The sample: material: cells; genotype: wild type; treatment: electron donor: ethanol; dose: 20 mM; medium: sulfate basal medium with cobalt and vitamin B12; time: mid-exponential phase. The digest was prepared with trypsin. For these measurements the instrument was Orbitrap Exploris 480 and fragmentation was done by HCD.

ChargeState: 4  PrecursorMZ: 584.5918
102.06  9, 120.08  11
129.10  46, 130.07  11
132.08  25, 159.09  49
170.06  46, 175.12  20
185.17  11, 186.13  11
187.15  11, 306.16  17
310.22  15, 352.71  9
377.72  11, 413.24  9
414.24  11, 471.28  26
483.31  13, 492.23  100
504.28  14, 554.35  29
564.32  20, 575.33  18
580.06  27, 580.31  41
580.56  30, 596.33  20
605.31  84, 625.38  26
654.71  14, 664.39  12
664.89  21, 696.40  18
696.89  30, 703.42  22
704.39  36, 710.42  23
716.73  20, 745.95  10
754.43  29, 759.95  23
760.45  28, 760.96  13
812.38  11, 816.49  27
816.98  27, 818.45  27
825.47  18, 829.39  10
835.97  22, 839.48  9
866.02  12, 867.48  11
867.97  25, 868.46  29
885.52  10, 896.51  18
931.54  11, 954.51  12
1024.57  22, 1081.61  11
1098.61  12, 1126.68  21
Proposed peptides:
  RAIAAAAEAAQGKPLVLVLGEMR (prob. 99%)
Mods: none; Monoisotopic mass: 2334.3206 Da; Error: +7.5 ppm; Protein match: UDP-N-acetylmuramoyl-tripeptide--D-alanyl-D-alanine ligase (murF, A0A4V0YQL1); Measured neutral mass: 2334.338 Da
Ions assigned: 492.23 (y(4)), 605.31 (y(5)), 704.39 (y(6)), 554.35 (b(6)), 754.43 (b(8)), 760.45 (b(16)²⁺ iso1), 816.49 (b(17)²⁺), 625.38 (b(7)), 710.42 (b(15)²⁺), 759.95 (b(16)²⁺), 1024.57 (b(11)), 703.42 (y(21)³⁺), 1126.68 (y(10)), 596.33 (b(13)-H2O²⁺), 175.12 (y(1)), 825.47 (b(9)), 896.51 (b(10)), 306.16 (y(2)), 310.22 (int PLV), 504.28 (b(11)-NH3²⁺), 483.31 (b(5)), 866.02 (b(18)²⁺), 377.72 (b(8)²⁺), 1081.61 (y(22)-NH3²⁺), 413.24 (b(9)²⁺), 102.06 (immonium E)